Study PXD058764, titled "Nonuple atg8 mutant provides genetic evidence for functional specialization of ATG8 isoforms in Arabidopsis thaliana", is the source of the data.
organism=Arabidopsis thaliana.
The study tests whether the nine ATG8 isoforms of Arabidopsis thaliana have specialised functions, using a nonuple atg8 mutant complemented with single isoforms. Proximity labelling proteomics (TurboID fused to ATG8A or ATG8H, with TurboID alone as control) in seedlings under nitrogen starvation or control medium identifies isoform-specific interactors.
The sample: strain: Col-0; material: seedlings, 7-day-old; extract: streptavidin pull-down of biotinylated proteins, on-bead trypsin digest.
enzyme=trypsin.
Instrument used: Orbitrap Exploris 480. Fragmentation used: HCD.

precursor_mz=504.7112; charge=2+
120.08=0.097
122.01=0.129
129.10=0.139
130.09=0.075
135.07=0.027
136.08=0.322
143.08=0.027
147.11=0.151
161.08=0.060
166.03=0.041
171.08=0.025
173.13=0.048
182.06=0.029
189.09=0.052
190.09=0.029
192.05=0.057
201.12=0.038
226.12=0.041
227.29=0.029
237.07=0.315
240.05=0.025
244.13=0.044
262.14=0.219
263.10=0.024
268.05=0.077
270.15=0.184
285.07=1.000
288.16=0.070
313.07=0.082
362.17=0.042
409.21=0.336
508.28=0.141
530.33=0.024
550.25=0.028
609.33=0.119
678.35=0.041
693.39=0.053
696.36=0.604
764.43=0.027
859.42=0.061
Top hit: C[Methylthio]YSTVFDK - high, 99%
Modifications: methylthio (MMTS) blocking on C1
Theoretical neutral mass: 1007.4092 Da
Explained intensity: 82%
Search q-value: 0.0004
Protein: Albumin (ALB, P02769)
Location: 392-399
Taxon: Bos taurus
Observed mass: 1007.408 Da
Residues the ladder does not order: none
Peak identities: 147.11 (y1+); 262.14 (y2+); 409.21 (y3+); 508.28 (y4+); 609.33 (y5+); 696.36 (y6+); 859.42 (y7+); 313.07 (b2+); 129.10 (y1-H2O+); 130.09 (y1-NH3+); 244.13 (y2-H2O+); 678.35 (y6-H2O+); 122.01 (a1+); 285.07 (a2+); 171.08 (int(ST-H2O)); 173.13 (int(TV-CO)); 189.09 (int(ST)); 201.12 (int(TV)); 263.10 (int(FD)); 270.15 (int(STV-H2O)); 288.16 (int(STV)); 362.17 (int(VFD)); 120.08 (imm(F)); 136.08 (imm(Y))